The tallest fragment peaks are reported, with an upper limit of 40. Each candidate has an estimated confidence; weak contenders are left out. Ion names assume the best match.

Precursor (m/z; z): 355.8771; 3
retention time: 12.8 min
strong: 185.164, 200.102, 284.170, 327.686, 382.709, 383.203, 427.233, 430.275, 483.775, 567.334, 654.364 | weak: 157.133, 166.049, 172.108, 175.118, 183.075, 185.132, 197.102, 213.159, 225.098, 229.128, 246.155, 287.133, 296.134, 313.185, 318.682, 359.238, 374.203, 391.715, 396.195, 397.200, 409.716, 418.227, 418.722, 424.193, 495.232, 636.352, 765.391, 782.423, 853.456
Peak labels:
175.12 y1 +R
246.16 y2 +A
359.24 y3 +I
430.28 y4 +A
567.33 y5 +H
284.17 y5(2+)
654.36 y6 +S
327.69 y6(2+)
782.42 y7 +Q
391.72 y7(2+)
853.46 y8 +A
427.23 y8(2+)
483.78 y9(2+) +L
213.16 b2 +VL
229.13 y2-NH3
318.68 y6-H2O(2+)
765.39 y7-NH3
382.71 y7-H2O(2+)
383.20 y7-NH3(2+)
418.23 y8-H2O(2+)
418.72 y8-NH3(2+)
185.16 a2
172.11 int AQ-CO
197.10 int SH-CO
200.10 int AQ
225.10 int SH
287.13 int AQS
296.13 int SHA
313.19 int LAQ
424.19 int AQSH
Possible peptides:
* VLAQSHAIAR, firm
PTMs: none
Precursor mass error: +0.4 ppm
Share of listed intensity explained: 89%
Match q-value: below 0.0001
Protein's organism: Caenorhabditis elegans
Residues whose order the peaks leave open: none

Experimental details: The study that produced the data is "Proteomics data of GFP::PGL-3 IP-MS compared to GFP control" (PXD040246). Taxon: Caenorhabditis elegans. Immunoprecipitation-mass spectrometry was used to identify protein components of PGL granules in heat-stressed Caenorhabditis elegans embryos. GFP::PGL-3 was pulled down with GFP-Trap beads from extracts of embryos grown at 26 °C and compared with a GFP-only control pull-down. Conditions of this sample: material: embryos; treatment: heat stress (26 °C); extract: GFP-Trap immunoprecipitation. The enzyme used for digestion was trypsin. Fragmentation was carried out by HCD, with Orbitrap Exploris 480 as the instrument.